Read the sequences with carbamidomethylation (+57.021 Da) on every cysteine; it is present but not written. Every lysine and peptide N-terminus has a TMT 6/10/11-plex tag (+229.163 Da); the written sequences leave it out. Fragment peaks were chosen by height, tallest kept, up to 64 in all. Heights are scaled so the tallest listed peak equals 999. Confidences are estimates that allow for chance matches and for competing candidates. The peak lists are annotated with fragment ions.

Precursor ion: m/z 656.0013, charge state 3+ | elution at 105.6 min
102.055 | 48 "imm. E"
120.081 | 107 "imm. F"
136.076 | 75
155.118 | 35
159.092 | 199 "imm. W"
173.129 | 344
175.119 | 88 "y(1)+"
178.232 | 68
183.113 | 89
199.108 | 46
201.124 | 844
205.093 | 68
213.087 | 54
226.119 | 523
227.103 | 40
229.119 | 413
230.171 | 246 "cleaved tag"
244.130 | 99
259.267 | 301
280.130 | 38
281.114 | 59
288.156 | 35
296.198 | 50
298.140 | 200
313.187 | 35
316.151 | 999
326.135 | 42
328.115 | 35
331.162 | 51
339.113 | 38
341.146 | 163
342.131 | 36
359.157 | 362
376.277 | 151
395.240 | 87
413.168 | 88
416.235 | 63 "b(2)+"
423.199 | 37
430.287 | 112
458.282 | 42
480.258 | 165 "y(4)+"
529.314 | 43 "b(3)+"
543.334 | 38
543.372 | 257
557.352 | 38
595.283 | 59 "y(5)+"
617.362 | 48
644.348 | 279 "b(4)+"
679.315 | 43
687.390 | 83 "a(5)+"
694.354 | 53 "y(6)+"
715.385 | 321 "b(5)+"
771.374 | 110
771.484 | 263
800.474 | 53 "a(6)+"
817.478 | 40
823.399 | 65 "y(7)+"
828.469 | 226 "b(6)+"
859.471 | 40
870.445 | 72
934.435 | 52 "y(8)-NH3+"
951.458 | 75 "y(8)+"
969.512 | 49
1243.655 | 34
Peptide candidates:
#1 ADIDALWQEVN[Deamidated]GTFR via the M+1 peak 90%
Modifications: deamidation on N11; Formula: C85[13C]4H134N21[15N]O28; Monoisotopic mass: 1963.9842 Da; Backbone bonds with an ion: 11 of 14; Stretches of unproven order: A1-D2, G12-F14

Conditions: The biological source of the sample is Bacillus subtilis PY79. Sample conditions: strain: PY79; material: mature spores; extract: high pH reversed-phase peptide fraction; fraction: 3. Enzymatic digestion was performed using trypsin. The data come from Orbitrap Fusion.